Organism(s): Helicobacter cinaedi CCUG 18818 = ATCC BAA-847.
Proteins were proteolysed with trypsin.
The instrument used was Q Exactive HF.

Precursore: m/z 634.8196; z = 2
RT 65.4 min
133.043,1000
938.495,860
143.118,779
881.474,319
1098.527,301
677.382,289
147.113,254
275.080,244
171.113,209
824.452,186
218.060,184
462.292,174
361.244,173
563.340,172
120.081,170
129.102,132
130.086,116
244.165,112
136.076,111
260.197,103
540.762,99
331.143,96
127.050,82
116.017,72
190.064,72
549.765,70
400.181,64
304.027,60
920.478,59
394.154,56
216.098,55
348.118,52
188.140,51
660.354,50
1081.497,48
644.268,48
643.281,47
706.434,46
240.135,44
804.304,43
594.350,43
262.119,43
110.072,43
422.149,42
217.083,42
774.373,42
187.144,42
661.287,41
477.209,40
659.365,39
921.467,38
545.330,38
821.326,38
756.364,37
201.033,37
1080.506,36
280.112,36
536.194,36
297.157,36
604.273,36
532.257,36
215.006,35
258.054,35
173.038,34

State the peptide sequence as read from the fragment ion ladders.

The neutral mass is 1267.625 Da for the 2+ precursor at m/z 634.8196.

y-ion ladder, read starting at the C-terminus, from H2O plus a proton (19.018):
y1 147.113: +128.095 = K
y2 260.197: +113.084 = L/I
y3 361.244: +101.047 = T
y4 462.292: +101.048 = T
y5 563.340: +101.048 = T
y6 677.382: +114.042 = N
y7 824.452: +147.070 = F
y8 881.474: +57.022 = G
y9 938.495: +57.021 = G
y10 1098.527: +160.032 = C(+57.02)
Beyond the last y ion, up to the whole peptide (MH+): 170.10 = possibly A + V, or G + L/I (order not shown)

The b series goes from the N-terminus, and its starting value is a proton (1.007):
b2 171.113: +170.106 = possibly A + V, or G + L/I (order not shown)
b3 331.143: +160.030 = C(+57.02)

Together the steps give (170.106 Da)C(cam)GGFNTTTLK, with each open stretch written as its mass. Any L could be I.

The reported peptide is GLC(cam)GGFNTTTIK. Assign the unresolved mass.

170.106 Da is GL, whose residues add up to 170.106.
Calculated mass 1267.623 Da; observed 1267.625 Da.

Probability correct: 0.99
Peak labels: 147.113 is y1 +K; 260.197 is y2 +I; 361.244 is y3 +T; 462.292 is y4 +T; 563.340 is y5 +T; 677.382 is y6 +N; 824.452 is y7 +F; 881.474 is y8 +G; 938.495 is y9 +G; 1098.527 is y10 +C(cam); 549.765 is y10^2+; 171.113 is b2 +GL; 331.143 is b3 +C(cam); 129.102 is y1-H2O; 130.086 is y1-NH3; 545.330 is y5-H2O; 660.354 is y6-NH3; 920.478 is y9-H2O; 921.467 is y9-NH3; 1080.506 is y10-H2O; 1081.497 is y10-NH3; 540.762 is y10-H2O^2+; 143.118 is a2; 190.064 is internal C(cam)G-CO; 216.098 is internal NT; 218.060 is internal C(cam)G; 262.119 is internal FN; 275.080 is internal C(cam)GG; 422.149 is internal C(cam)GGF; 120.081 is F immonium; 133.043 is C(cam) immonium